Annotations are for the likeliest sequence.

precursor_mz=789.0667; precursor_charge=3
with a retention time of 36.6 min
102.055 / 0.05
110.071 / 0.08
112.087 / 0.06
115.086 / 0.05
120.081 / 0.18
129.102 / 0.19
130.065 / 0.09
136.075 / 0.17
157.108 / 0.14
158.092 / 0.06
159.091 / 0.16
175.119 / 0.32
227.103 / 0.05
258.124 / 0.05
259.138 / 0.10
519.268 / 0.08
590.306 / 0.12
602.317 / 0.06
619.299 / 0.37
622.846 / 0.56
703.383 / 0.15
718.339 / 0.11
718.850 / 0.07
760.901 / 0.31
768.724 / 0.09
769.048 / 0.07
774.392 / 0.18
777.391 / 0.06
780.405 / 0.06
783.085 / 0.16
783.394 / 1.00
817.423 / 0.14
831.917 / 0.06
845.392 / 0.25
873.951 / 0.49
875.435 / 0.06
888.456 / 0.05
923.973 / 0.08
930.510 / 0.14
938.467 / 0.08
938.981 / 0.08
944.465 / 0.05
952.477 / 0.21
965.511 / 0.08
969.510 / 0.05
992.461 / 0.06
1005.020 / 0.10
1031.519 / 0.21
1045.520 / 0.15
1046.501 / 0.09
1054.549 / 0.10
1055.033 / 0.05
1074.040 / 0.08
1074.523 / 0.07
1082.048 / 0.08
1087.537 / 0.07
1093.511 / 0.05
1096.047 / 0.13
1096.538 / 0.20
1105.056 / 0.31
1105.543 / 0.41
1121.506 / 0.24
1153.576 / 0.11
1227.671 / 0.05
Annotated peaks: y1 at 175.119, y4 at 519.268, y5 at 590.306, y6 at 703.383, y7 at 817.423, y8 at 930.510, y11^2 at 622.846, y13^2 at 760.901, y15^2 at 873.951, y16^2 at 938.467, y17^2 at 1031.519, y18^2 at 1105.056, b4 at 619.299, b6 at 845.392, b7 at 992.461, b8 at 1121.506, b11^2 at 718.339, b13^2 at 831.917, b14^2 at 888.456, b15^2 at 923.973, b16^2 at 952.477, b17^2 at 1045.520, b18^2 at 1096.047, y1-H2O at 157.108, y1-NH3 at 158.092, y2-NH3 at 259.138, y11-NH3 at 1227.671, y18-NH3^2 at 1096.538, b18-NH3^2 at 1087.537, a8 at 1093.511, precursor-NH3^3 at 783.394, internal EP at 227.103, imm(E) at 102.055, imm(R-NH3) at 112.087, imm(F) at 120.081, imm(W) at 159.091
Match: RFWEPEFEGTRLNLAGWTR
How sure: almost certain, 99%
Alternatives: none close
Elemental formula: C109H157N31O29; Calculated monoisotopic mass: 2364.1763 Da; Mass error: +0.8 ppm; Share of listed intensity explained: 71%; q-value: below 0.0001; From protein: NADH:flavin oxidoreductase/NADH oxidase (Amuc_1951, B2UNP8); Residues the ladder does not order: P5-E6, G9-R11

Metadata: Source species: Akkermansia muciniphila ATCC BAA-835. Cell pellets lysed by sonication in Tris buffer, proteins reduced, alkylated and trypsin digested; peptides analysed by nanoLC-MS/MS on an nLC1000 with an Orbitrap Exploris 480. Protease for the digest: trypsin. Instrument = Orbitrap Exploris 480; fragmentation = HCD.